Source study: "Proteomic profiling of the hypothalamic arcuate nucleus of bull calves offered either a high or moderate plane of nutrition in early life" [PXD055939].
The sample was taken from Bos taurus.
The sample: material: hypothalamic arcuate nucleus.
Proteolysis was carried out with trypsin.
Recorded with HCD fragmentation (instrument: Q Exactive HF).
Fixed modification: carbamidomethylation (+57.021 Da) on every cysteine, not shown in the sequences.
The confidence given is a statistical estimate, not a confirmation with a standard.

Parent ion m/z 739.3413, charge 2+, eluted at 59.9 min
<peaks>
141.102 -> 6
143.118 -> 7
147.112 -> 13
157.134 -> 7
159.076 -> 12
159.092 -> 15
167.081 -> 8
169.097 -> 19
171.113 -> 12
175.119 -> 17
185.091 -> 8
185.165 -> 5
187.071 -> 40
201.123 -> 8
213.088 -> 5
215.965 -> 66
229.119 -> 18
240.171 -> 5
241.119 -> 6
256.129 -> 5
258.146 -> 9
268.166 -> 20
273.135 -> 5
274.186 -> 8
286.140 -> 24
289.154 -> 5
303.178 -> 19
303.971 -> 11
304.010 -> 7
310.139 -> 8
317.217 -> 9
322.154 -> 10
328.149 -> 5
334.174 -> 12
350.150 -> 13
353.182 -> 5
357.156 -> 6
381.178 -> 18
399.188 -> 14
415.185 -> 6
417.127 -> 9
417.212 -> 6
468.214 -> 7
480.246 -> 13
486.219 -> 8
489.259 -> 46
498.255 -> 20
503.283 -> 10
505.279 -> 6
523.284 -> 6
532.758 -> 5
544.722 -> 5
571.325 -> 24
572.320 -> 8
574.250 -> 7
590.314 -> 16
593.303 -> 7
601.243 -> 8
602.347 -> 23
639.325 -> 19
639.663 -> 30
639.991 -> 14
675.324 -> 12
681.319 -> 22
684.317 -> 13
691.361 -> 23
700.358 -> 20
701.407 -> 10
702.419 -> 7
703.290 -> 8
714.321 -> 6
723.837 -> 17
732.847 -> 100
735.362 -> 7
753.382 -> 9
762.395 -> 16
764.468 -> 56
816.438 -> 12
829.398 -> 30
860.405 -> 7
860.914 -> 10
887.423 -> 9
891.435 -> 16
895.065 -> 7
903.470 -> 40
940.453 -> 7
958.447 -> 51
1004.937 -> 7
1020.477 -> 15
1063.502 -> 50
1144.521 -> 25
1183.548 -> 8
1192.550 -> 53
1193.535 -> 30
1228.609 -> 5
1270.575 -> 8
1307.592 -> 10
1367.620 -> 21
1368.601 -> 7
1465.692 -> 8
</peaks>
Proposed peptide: DAVECSDVIWQR [99%]
Modifications: only the fixed ones; Elemental formula: C62H96N18O22S; Monoisotopic mass: 1476.6667 Da; Explained intensity: 24%; Backbone bonds with an ion: 10 of 11; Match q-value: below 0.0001; Measured neutral mass: 1476.668 Da; Residues whose order the peaks leave open: D1-A2
Explained peaks:
y9: 1192.550
y8: 1063.502
y3: 489.259
y7: 903.470
b2: 187.071
b3: 286.140
y4: 602.347
y2: 303.178
y1: 175.119
Imm-W: 159.092
y6: 816.438
a2: 159.076
y5: 701.407
a3: 258.146
b4: 415.185